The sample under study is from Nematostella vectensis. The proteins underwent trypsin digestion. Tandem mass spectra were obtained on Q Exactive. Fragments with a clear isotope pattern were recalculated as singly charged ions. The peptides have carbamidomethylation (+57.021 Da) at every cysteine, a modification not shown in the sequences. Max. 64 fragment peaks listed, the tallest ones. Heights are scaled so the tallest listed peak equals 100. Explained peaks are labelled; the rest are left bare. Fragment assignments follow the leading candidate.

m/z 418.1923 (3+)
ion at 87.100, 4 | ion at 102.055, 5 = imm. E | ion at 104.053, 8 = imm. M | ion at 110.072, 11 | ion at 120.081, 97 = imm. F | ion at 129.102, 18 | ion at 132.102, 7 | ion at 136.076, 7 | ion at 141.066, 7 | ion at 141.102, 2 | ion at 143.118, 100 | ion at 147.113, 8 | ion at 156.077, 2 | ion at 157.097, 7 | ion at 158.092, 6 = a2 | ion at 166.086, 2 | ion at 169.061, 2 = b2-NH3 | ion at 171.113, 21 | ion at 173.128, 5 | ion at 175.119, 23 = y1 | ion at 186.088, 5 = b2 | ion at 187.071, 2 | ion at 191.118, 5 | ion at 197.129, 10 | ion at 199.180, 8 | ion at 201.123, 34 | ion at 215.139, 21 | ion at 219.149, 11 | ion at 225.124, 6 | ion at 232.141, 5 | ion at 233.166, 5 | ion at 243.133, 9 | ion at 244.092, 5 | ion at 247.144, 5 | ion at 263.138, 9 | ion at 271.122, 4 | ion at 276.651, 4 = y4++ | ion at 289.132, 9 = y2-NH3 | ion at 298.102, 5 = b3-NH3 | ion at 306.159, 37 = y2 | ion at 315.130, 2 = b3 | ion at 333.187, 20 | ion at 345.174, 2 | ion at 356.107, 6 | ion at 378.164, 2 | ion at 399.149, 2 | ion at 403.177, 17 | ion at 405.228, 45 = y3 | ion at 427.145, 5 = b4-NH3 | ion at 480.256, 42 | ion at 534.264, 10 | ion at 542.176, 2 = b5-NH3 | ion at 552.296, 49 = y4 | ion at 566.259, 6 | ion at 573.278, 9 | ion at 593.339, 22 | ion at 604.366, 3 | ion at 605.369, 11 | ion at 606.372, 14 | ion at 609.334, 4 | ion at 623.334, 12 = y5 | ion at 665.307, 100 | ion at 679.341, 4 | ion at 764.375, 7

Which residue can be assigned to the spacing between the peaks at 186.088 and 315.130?
The residue mass of glutamate (E) is 129.043, which matches the gap of 129.042.

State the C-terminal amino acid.
The residue is arginine (R).

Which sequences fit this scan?
ANEEDAAFVMR
ID confidence: 0.99
Other possibilities: none

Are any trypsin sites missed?
No missed sites.

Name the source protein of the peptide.
Protein kinase domain-containing protein (NEMVEDRAFT_v1g205307, A7S1E1), residues 118 to 128.

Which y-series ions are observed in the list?
y1, y2, y3, y4 and y5.